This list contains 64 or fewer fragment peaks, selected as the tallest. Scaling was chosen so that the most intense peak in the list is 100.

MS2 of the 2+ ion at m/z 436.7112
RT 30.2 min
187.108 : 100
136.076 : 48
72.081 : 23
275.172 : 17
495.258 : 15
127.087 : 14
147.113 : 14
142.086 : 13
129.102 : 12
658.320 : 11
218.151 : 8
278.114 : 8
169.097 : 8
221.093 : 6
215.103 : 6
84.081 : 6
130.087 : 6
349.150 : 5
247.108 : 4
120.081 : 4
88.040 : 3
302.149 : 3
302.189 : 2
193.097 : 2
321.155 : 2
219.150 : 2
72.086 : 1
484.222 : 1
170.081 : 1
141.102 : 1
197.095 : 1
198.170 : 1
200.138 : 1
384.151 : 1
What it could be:
- DVYGYGAK, 99%
Mods: none | Elemental formula: C40H57N9O13 | Bonds covered: 5 of 7 | Stretches of unproven order: D1-V2, G4-Y5
Ions assigned:
72.081  imm(V)
84.081  imm(K-NH3)
88.040  a(1)
129.102  y(1)-H2O
130.087  y(1)-NH3
136.076  imm(Y)
147.113  y(1)
187.108  a(2)
193.097  internal YG-CO
197.095  b(2)-H2O
200.138  y(2)-H2O
215.103  b(2)
218.151  y(2)
221.093  internal YG
275.172  y(3)
278.114  internal GYG
349.150  internal GYGA
495.258  y(5)
658.320  y(6)

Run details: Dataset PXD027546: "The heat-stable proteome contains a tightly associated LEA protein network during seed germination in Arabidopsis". Organism(s): Arabidopsis thaliana. Conditions of this sample: strain: Col-0; genotype: wild type; extract: heat-stable protein fraction. Digestion enzyme: trypsin. Recorded with HCD fragmentation (instrument: Q Exactive HF).